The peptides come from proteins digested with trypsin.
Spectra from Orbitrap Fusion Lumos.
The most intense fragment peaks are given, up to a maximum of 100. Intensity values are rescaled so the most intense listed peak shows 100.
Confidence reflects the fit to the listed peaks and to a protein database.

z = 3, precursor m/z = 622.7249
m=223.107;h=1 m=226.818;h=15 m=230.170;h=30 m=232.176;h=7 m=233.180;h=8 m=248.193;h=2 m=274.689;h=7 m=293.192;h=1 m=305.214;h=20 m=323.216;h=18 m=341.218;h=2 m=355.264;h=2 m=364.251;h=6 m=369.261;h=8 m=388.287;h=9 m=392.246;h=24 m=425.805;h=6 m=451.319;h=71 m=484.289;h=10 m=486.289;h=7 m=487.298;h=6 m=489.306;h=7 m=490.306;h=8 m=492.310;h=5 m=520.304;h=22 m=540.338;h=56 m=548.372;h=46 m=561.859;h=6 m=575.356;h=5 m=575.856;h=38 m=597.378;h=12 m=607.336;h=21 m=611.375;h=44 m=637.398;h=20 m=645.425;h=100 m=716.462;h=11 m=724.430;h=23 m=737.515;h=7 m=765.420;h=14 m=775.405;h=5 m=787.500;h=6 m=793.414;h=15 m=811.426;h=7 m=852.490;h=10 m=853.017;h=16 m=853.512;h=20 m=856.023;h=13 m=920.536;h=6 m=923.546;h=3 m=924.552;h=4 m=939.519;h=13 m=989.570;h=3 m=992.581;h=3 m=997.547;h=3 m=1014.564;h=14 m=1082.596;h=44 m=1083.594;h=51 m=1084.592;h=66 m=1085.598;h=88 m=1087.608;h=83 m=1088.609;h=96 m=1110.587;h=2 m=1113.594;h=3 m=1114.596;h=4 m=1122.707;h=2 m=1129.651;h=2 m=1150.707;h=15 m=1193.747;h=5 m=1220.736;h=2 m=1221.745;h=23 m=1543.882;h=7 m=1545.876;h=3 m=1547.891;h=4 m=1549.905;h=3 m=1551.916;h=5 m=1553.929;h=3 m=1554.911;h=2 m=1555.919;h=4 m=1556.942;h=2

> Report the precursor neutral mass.
By the relation M = (m/z − 1.00728) × 3, M is 1865.153 Da.

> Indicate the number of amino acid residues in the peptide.
9 amino acid residues.

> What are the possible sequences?
[+304.2071]-K[+304.2071]INDAAPPK[+304.2071]
Match confidence: 0.99
Close rivals: nothing close

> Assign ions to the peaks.
m/z 274.689: y2 2+
m/z 305.214: whole tag
m/z 323.216: y3 2+
m/z 369.261: b1 2+
m/z 425.805: b2 2+
m/z 451.319: y1
m/z 540.338: b4 2+
m/z 548.372: y2
m/z 575.856: b5 2+
m/z 611.375: b6 2+
m/z 645.425: y3
m/z 716.462: y4
m/z 737.515: b1
m/z 787.500: y5
m/z 1122.707: a5
m/z 1129.651: y8
m/z 1150.707: b5
m/z 1193.747: a6
m/z 1221.745: b6